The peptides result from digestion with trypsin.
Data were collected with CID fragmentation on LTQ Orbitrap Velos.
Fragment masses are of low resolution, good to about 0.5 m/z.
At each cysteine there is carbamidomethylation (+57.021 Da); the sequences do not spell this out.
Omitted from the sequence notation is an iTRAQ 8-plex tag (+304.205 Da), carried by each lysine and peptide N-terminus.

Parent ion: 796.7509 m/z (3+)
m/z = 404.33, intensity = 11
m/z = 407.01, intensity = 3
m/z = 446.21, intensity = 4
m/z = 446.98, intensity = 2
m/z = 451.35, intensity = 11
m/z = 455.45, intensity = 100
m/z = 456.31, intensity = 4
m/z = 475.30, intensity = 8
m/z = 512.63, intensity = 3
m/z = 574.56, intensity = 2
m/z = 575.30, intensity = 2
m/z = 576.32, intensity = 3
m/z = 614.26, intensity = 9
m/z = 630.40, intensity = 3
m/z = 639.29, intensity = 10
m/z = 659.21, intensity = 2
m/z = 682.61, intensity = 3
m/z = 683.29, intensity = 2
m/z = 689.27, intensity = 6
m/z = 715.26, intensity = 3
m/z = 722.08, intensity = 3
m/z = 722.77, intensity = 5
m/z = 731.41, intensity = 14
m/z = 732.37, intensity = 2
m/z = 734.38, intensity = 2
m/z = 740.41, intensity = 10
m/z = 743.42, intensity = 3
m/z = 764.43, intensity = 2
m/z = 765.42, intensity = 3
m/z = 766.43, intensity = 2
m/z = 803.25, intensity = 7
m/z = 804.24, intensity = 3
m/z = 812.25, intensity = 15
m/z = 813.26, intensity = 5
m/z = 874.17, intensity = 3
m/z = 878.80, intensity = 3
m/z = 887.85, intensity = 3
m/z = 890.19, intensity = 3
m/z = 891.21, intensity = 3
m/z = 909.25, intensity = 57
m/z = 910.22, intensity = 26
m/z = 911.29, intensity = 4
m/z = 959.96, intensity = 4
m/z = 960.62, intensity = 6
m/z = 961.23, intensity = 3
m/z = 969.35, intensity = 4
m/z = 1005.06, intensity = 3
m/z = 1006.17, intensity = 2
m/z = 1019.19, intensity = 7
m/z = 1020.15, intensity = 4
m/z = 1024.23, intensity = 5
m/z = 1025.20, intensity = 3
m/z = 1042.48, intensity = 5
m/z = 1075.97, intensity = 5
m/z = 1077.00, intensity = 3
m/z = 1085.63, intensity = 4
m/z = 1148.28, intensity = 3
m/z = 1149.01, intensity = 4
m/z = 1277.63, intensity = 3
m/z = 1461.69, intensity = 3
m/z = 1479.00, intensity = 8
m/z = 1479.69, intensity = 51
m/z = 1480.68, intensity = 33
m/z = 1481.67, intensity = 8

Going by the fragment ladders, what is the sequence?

From precursor m/z 796.7509 and charge 3+, the neutral mass comes to 2387.231 Da.

y ladder, starting at 19.018 for water plus a proton, read from the C-terminus:
y1 451.35: +432.33 = K(+304.21)
y2 614.26: +162.91 = Y
y3 715.26: +101.00 = T
y4 812.25: +96.99 = P
y5 909.25: +97.00 = P
What is left from the last y ion to MH+: 1478.99 = a gap (residues unknown)

Start at 1.007 (a proton) and follow the b series from the N-terminus:
b1 404.33: +403.32 = V with the terminal +304.21
b2 475.30: +70.97 = A
b3 576.32: +101.02 = T
b4 689.27: +112.95 = L/I
b5 803.25: +113.98 = N
b ion 1277.63: +474.38 = a gap (residues unknown)
b ion 1479.69: +202.06 = a gap (could be A + M, or D + S, or T + T, in either order)

What the steps support is VATLN<gap 474.38><gap 202.06>PPTYK; they leave the rest open. L is written for L/I.

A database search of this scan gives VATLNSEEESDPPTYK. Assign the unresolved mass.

474.38 = SEEE (calculated 474.160)
202.06 = SD (calculated 202.059)
Calculated mass 2387.232 Da; observed 2387.231 Da.

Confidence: 0.99
Ions assigned: 455.45 y5^2, 909.25 y5, 1479.69 b11, 1480.68 b11+i, 910.22 y5+i, 812.25 y4, 731.41 b11-H2O^2, 404.33 b1, 451.35 y1, 740.41 b11^2, 639.29 b9^2, 614.26 y2, 475.30 b2, 803.25 b5, 689.27 b4, 813.26 y4+i, 969.35 b15^2, 715.26 y3, 1277.63 b9, 576.32 b3, 887.85 b14^2, 804.24 b5+i